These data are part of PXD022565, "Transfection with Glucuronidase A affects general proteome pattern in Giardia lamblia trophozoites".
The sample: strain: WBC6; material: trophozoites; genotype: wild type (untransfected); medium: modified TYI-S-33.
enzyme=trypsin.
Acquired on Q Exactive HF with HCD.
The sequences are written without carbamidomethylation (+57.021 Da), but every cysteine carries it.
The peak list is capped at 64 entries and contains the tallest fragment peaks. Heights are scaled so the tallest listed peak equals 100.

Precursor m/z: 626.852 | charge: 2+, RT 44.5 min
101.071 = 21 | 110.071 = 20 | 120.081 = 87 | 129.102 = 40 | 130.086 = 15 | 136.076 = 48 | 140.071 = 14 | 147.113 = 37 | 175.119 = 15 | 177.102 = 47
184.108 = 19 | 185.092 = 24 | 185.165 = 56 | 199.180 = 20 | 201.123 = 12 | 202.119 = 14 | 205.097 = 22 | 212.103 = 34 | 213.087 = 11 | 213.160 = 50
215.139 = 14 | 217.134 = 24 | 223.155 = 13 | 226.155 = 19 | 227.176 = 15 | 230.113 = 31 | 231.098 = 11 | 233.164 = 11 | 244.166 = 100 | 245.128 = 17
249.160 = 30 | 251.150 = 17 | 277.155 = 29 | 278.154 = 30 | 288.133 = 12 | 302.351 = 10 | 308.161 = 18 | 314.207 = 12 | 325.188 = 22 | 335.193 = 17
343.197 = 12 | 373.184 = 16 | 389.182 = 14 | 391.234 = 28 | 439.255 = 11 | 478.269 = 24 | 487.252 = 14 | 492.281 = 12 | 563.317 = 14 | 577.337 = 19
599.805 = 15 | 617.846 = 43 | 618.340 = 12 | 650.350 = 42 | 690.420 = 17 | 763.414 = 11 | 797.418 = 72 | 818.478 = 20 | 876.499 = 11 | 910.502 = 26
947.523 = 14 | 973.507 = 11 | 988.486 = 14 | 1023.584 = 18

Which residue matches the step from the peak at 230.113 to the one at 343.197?
They sit 113.084 apart, and that matches leucine or isoleucine (L/I) (residue mass 113.084).

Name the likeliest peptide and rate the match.
QTLLFSATFPK
Match probability: 0.99
Not ruled out: none found

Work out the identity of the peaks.
a1 101.071
imm F 120.081
y1-H2O 129.102
y1-NH3 130.086
y1 147.113
int(LL-CO) 199.180
a2 202.119
b2-H2O 212.103
b2-NH3 213.087
int(TL) 215.139
int(FP-CO) 217.134
y2-H2O 226.155
int(LL) 227.176
b2 230.113
y2 244.166
int(FP) 245.128
b3-H2O 325.188
b3 343.197
y3 391.234
b4-NH3 439.255
y4 492.281
y5 563.317
prec-H2O++ 617.846
prec-NH3++ 618.340
y6 650.350
y7 797.418
y8 910.502
y9 1023.584
Further peaks fit a co-eluting peptide: GFTEQIVSIMK, 2+, precursor 626.83. Ions: b2 205.097, y2 278.154, y4 478.269, y5 577.337, y6 690.420, y7 818.478, y8 947.523